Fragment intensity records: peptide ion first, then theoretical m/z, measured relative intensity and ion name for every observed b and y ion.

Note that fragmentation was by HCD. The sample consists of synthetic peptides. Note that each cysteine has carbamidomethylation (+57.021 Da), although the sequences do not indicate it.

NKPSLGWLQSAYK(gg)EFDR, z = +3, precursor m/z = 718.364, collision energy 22
175.119;4% [y1]
243.145;23% [b2]
290.146;3% [y2]
392.211;2% [b7^2]
404.701;2% [y5^2]
437.214;4% [y3]
448.753;3% [b8^2]
486.233;7% [y6^2]
512.782;4% [b9^2]
521.751;4% [y7^2]
540.314;2% [b5]
556.298;4% [b10^2]
565.267;8% [y8^2]
566.257;10% [y4]
591.817;3% [b11^2]
597.336;2% [b6]
629.297;5% [y9^2]
673.349;2% [b12^2]
685.839;5% [y10^2]
778.878;1% [y11^2]
783.415;10% [b7]
794.418;6% [b13^2]
807.389;4% [y12^2]
808.395;10% [y5]
858.939;2% [b14^2]
863.931;2% [y13^2]
896.499;6% [b8]
907.447;2% [y14^2]
932.473;1% [b15^2]
955.973;100% [y15^2]
971.458;13% [y6]
989.987;3% [b16^2]
1024.557;3% [b9]
1042.495;6% [y7]
1129.527;11% [y8]
1182.627;2% [b11]
1257.586;5% [y9]
1345.690;1% [b12]
1370.670;2% [y10]

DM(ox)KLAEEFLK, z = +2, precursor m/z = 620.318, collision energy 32
147.113;43% [y1]
260.197;27% [y2]
263.070;33% [b2]
391.165;13% [b3]
407.265;21% [y3]
417.189;3% [b7^2]
489.287;37% [y8^2]
490.723;2% [b8^2]
504.249;16% [b4]
536.308;21% [y4]
562.805;69% [y9^2]
575.286;6% [b5]
665.350;23% [y5]
704.328;5% [b6]
736.388;99% [y6]
833.371;10% [b7]
849.472;100% [y7]
977.567;53% [y8]
980.439;10% [b8]
1093.523;3% [b9]

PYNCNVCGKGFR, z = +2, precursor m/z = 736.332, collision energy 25
261.123;20% [b2]
379.209;40% [y3]
606.274;100% [y10^2]
687.806;60% [y11^2]
724.356;40% [y6]
937.467;20% [y8]
1097.498;20% [y9]
1211.541;40% [y10]

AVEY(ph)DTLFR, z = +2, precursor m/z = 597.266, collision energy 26
171.113;47% [b2]
175.119;12% [y1]
300.155;8% [b3]
322.187;22% [y2]
435.271;11% [y3]
512.213;49% [y7^2]
536.319;14% [y4]
543.185;4% [b4]
561.747;30% [y8^2]
651.346;18% [y5]
658.212;3% [b5]
759.260;1% [b6]
894.376;43% [y6]
1023.418;100% [y7]
1122.487;2% [y8]

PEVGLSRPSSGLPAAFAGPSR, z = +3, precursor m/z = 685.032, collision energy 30
175.119;2% [y1]
227.103;73% [b2]
326.171;17% [b3]
359.204;7% [y3]
370.208;2% [b7^2]
383.193;4% [b4]
416.225;20% [y4]
437.233;57% [y9^2]
487.262;21% [y5]
493.775;1% [y10^2]
496.277;3% [b5]
505.767;2% [b10^2]
534.278;14% [b11^2]
583.309;1% [b6]
590.820;18% [b12^2]
634.331;27% [y6]
639.346;7% [b13^2]
674.865;8% [b14^2]
705.368;30% [y7]
710.383;9% [b15^2]
735.894;3% [y15^2]
739.410;3% [b7]
776.405;19% [y8]
779.410;17% [y16^2]
783.917;2% [b16^2]
835.952;9% [y17^2]
836.462;9% [b8]
864.463;69% [y18^2]
873.458;54% [y9]
913.997;100% [y19^2]
978.518;35% [y20^2]
1067.548;11% [b11]
1180.632;38% [b12]
1314.680;2% [y14]
1419.759;2% [b15]